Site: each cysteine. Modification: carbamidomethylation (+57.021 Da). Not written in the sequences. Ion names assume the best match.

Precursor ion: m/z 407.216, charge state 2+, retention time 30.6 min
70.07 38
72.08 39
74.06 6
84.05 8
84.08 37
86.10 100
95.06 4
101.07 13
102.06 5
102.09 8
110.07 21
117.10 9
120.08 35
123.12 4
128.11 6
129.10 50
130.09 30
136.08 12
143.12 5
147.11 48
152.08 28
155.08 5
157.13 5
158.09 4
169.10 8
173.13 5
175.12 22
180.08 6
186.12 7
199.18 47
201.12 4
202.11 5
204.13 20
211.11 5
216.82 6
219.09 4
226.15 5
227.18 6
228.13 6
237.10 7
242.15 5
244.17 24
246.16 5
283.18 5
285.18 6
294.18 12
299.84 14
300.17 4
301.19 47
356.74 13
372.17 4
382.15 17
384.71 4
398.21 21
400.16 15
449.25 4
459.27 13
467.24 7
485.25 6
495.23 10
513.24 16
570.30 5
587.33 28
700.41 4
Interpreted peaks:
147.11	y1 +K
204.13	y2 +G
301.19	y3 +P
180.08	b1 +[Acetyl]-H
237.10	b2 +G
400.16	b3 +Y
513.24	b4 +I
129.10	y1-H2O
130.09	y1-NH3
186.12	y2-H2O
283.18	y3-H2O
219.09	b2-H2O
382.15	b3-H2O
495.23	b4-H2O
152.08	a1
372.17	a3
485.25	a4
398.21	parent-H2O 2+
155.08	PG internal
70.07	immonium P
84.08	immonium K-NH3
86.10	immonium L/I
110.07	immonium H
136.08	immonium Y
Potential peptides: {"[Acetyl]-HGYIPGK": 0.85}
Mods: acetylation on the N-terminus
Monoisotopic mass: 812.4181 Da
Bonds covered: 6 of 6
Source protein: Coronin-1C (Coro1c, Q9WUM4)
Protein positions: 392-398
Neutral mass: 812.417 Da
Residues the ladder does not order: none

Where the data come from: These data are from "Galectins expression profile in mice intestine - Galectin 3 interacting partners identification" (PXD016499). Taxon: Mus musculus. Sample details: strain: C57BL/6; material: jejunum enterocytes. Proteolysis was carried out with trypsin. Fragmentation: HCD.